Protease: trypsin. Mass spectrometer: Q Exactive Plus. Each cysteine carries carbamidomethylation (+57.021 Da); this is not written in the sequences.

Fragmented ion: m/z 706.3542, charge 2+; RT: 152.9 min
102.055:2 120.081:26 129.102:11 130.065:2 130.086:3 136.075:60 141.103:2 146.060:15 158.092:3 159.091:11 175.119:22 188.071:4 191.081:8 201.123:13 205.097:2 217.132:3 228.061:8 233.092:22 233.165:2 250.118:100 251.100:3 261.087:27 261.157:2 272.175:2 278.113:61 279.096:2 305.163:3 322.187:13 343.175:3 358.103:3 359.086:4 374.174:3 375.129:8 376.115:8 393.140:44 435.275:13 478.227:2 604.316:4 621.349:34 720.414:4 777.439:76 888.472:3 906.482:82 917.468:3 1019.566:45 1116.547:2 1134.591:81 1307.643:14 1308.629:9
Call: NYDIEGVWLFR (almost certain, 99%)
Modified residues: none
Elemental formula: C67H94N16O18
Theoretical neutral mass: 1410.6932 Da
Precursor mass error: +0.5 ppm
Cleavages seen: 9 of 10
Protein match: Elongation factor 1-gamma, putative (PBANKA_1352000, A0A509AY13)
Location: 338-348
Residues whose order the peaks leave open: N1-Y2
Ions assigned: 102.055 = imm(E); 120.081 = imm(F); 136.075 = imm(Y); 158.092 = y1-NH3; 159.091 = imm(W); 175.119 = y1; 233.165 = int LF-CO; 250.118 = a2; 251.100 = int YD-CO; 261.087 = b2-NH3; 261.157 = int LF; 278.113 = b2; 279.096 = int YD; 305.163 = y2-NH3; 322.187 = y2; 343.175 = int GVW; 375.129 = b3-H2O; 376.115 = b3-NH3; 393.140 = b3; 435.275 = y3; 621.349 = y4; 720.414 = y5; 777.439 = y6; 888.472 = y7-H2O; 906.482 = y7; 1019.566 = y8; 1134.591 = y9